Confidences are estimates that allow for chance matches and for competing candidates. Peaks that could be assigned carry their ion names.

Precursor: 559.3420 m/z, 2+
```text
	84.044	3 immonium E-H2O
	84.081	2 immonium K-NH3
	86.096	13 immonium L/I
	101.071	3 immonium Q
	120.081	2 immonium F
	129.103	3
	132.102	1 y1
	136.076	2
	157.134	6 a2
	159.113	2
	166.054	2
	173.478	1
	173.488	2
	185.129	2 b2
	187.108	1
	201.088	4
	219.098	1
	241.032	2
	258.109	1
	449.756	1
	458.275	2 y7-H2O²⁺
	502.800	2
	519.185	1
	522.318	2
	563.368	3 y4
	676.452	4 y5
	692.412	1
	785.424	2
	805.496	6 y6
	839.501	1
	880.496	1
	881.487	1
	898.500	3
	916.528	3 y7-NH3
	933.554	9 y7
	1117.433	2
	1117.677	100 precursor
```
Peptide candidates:
- AIQELFKRI - secure, 99%
Modifications: none | Chemical formula: C52H88N14O13 | Calculated monoisotopic mass: 1116.6655 Da | Precursor error: +3.5 ppm | Backbone bonds with an ion: 5 of 8 | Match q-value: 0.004 | Order not fixed by the main ion series: A1-I2, F6-R8

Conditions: The sample was prepared from Homo sapiens. Recorded for this sample: run type: fraction series; strain: SK-N-MC expressing HLA-A*02:01; material: cells; health: Ewing sarcoma; treatment: untreated; extract: HLA class I peptides (bb7.2 immunoprecipitation); fraction: 7. The peptides went into the measurement without being digested by a protease. Instrument for these spectra: Orbitrap Fusion.